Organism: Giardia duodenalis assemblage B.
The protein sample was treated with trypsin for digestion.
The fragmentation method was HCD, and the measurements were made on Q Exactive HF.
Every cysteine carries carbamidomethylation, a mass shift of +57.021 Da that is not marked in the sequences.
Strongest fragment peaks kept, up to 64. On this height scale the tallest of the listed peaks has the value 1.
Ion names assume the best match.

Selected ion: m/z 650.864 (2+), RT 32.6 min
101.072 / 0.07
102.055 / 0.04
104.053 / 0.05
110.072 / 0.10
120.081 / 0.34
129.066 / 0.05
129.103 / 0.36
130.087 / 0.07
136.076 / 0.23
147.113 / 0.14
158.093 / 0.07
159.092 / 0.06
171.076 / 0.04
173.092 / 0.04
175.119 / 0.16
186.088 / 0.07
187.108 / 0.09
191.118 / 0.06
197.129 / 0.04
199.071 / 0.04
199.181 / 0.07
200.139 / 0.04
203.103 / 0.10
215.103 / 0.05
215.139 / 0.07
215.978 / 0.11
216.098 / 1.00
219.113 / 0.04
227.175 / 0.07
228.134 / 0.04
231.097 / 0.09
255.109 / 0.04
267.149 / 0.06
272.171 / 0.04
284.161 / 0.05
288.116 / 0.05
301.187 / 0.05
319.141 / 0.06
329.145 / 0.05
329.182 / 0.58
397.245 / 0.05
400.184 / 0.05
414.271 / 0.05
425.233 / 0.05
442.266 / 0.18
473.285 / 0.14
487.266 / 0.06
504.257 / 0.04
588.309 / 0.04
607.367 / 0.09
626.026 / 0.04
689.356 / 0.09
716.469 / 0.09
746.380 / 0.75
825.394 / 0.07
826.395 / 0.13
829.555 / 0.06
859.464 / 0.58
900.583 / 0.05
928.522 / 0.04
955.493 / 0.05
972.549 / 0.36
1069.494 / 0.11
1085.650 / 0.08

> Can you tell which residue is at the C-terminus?
It is arginine (R).

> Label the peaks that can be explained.
y1 +R (175.119) | y4 +VAQ (473.285) | y5 +D (588.309) | y6 +T (689.356) | y7 +G (746.380) | y8 +I (859.464) | y9 +L (972.549) | b2 +TN (216.098) | b3 +I (329.182) | b4 +L (442.266) | y1-NH3 (158.093) | b2-NH3 (199.071) | a3 (301.187) | a4 (414.271) | internal-DV-CO (187.108) | internal-IL-CO (199.181) | internal-NI-CO (200.139) | internal-DV (215.103) | internal-IL (227.175) | internal-NI (228.134) | Q immonium (101.072)

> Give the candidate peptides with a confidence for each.
1. TNILIGTDVAQR | 0.99

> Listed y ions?
y1, y4, y5, y6, y7, y8 and y9.

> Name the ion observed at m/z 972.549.
m/z 972.549, ion y9, the last 9 residues (LIGTDVAQR), charge 1+.

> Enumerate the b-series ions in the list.
b2, b3 and b4.

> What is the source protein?
RNA helicase (QR46_4242, A0A132NNW3), residues 528 to 539.